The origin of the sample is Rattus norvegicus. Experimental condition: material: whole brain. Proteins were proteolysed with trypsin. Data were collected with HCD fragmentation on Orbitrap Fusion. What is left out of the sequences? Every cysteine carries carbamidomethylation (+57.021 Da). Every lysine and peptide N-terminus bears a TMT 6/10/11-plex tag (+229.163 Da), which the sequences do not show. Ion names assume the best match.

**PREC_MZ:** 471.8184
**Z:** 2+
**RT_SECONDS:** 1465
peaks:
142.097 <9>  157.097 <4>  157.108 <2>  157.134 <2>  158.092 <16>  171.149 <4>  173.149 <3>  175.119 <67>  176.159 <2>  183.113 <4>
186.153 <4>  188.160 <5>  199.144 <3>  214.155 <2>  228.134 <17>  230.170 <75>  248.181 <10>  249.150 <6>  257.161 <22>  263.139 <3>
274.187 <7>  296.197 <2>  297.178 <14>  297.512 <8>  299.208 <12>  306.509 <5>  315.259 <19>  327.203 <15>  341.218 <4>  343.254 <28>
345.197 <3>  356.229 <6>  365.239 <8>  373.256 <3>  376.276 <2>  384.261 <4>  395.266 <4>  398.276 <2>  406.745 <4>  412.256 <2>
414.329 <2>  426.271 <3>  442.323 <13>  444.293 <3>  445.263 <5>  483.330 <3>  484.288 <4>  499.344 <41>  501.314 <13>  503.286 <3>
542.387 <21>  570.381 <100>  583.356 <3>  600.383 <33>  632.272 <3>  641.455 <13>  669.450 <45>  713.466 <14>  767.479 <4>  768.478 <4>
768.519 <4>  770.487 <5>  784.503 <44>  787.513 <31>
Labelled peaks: 175.119 -> y1 +R, 274.187 -> y2 +V, 444.293 -> y4 +GL, 501.314 -> y5 +G, 600.383 -> y6 +V, 343.254 -> b1 +L, 442.323 -> b2 +V, 499.344 -> b3 +G, 669.450 -> b5 +GL, 768.519 -> b6 +V, 157.108 -> y1-H2O, 158.092 -> y1-NH3, 257.161 -> y2-NH3, 484.288 -> y5-NH3, 583.356 -> y6-NH3, 315.259 -> a1, 414.329 -> a2, 641.455 -> a5, 228.134 -> internal GGL, 327.203 -> internal VGGL, 230.170 -> whole tag
Possible sequences:
- LVGGLVR (60%)
- VLGGLVR (5%)
The peaks leave doubt about the order of one residue pair.